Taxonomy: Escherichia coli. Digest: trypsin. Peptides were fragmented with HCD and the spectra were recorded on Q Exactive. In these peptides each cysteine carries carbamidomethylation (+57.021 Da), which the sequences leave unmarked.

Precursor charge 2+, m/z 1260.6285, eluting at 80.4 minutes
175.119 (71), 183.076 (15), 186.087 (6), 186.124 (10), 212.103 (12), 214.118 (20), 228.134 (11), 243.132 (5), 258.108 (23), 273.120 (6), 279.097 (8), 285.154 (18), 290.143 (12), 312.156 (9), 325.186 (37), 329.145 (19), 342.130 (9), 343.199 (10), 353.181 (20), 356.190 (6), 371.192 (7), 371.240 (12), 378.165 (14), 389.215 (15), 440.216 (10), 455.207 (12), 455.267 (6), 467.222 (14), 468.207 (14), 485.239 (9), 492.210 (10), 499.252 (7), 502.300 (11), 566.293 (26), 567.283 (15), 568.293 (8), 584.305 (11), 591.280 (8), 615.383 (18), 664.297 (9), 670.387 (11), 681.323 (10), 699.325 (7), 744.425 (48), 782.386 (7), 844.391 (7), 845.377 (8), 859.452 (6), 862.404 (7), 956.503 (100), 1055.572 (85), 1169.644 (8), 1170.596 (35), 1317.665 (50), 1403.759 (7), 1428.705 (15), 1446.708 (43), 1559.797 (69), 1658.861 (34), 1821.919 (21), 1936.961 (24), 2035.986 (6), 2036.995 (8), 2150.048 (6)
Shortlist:
#1 EAGINVDYVLEFDVPDELIVDR	0.99
Modified residues: none | Monoisotopic mass: 2519.2431 Da | Precursor error: -0.3 ppm | Backbone bonds with an ion: 19 of 21 | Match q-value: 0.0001 | From protein: Adenylate kinase (adk, P69442) | Measured neutral mass: 2519.242 Da | Stretches of unproven order: E1-G3
Ions assigned:
956.503: y8
1055.572: y9
175.119: y1
1559.797: y13
1317.665: y11
744.425: y6
1446.708: y12
1170.596: y10
1658.861: y14
566.293: b6-H2O
1936.961: y16
258.108: b3
1821.919: y15
353.181: b4-H2O
214.118: int. NV
329.145: int. NVD
615.383: y5
285.154: int. GIN
1428.705: y12-H2O
567.283: b6-NH3
389.215: y3
183.076: b2-H2O
468.207: b5-NH3
378.165: int. VDY
467.222: b5-H2O
290.143: y2
584.305: b6
502.300: y4
228.134: int. IN
492.210: int. NVDY
681.323: b7-H2O
343.199: a4
186.124: int. NV-CO
485.239: b5
342.130: int. PDE
312.156: int. DVP
845.377: b8-NH3
568.293: int. PDELI
279.097: int. DY
862.404: b8
844.391: b8-H2O
699.325: b7
371.192: b4
273.120: y2-NH3
2150.048: y18
356.190: int. AGIN
859.452: y7
243.132: int. LE